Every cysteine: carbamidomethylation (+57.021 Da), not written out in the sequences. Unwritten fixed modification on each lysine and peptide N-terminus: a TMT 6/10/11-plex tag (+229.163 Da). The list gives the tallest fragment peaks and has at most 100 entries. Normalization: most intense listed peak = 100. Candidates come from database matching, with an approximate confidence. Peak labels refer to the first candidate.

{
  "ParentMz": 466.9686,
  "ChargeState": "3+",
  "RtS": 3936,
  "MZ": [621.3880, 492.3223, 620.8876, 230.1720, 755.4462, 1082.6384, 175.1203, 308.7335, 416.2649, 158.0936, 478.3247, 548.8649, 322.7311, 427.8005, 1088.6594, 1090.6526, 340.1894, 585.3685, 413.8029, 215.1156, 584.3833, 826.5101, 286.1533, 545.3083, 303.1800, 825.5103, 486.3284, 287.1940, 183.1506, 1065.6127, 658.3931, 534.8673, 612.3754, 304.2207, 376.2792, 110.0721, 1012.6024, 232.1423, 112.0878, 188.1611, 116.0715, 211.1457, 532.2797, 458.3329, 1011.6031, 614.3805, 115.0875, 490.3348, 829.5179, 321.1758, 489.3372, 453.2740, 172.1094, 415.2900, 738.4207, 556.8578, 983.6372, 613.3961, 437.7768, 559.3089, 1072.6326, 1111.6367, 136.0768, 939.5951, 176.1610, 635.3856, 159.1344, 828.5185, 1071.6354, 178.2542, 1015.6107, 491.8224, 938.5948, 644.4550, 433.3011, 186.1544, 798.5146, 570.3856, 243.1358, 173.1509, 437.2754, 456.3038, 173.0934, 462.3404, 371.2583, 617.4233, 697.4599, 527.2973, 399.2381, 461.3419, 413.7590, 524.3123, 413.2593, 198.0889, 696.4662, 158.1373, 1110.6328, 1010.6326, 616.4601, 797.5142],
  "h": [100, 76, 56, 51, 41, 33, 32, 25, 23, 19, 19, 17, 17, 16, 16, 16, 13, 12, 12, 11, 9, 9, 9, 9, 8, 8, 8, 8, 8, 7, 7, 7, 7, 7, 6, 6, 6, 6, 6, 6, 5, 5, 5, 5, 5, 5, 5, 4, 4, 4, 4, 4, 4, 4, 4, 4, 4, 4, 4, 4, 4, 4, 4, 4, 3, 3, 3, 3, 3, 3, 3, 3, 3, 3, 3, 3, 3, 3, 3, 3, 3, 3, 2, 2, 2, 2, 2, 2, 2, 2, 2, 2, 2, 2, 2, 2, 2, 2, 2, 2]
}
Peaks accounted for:
- 175.1203: y1 +R
- 232.1423: y2 +G
- 303.1800: y3 +A
- 416.2649: y4 +I
- 545.3083: y5 +E
- 658.3931: y6 +L
- 755.4462: y7 +P
- 556.8578: y8^2 +K
- 287.1940: b1 +G
- 644.4550: b2 +K
- 322.7311: b2^2
- 371.2583: b3^2 +P
- 427.8005: b4^2 +L
- 983.6372: b5 +E
- 492.3223: b5^2
- 548.8649: b6^2 +I
- 584.3833: b7^2 +A
- 158.0936: y1-NH3
- 215.1156: y2-NH3
- 286.1533: y3-NH3
- 399.2381: y4-NH3
- 527.2973: y5-H2O
- 738.4207: y7-NH3
- 616.4601: a2
- 340.1894: internal-PLE
- 453.2740: internal-PLEI
- 524.3123: internal-PLEIA
- 112.0878: imm R-NH3
- 230.1720: tag ion
Ranking:
#1 GKPLEIAGR (confidence 99%)
Modified residues: only the fixed ones
Molecular formula: C57[13C]8H113N15[15N]2O16
Calculated monoisotopic mass: 1397.8760 Da
Mass error: +5.7 ppm
Species: Desulfitobacterium hafniense
Residues whose order the peaks leave open: none

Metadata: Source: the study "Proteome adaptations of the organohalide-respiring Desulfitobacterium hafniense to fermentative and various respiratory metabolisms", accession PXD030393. The sample was sourced from Desulfitobacterium hafniense DCB-2. Peptides were generated by digestion with trypsin. Precursors were fragmented using HCD; instrument: Orbitrap Fusion Lumos.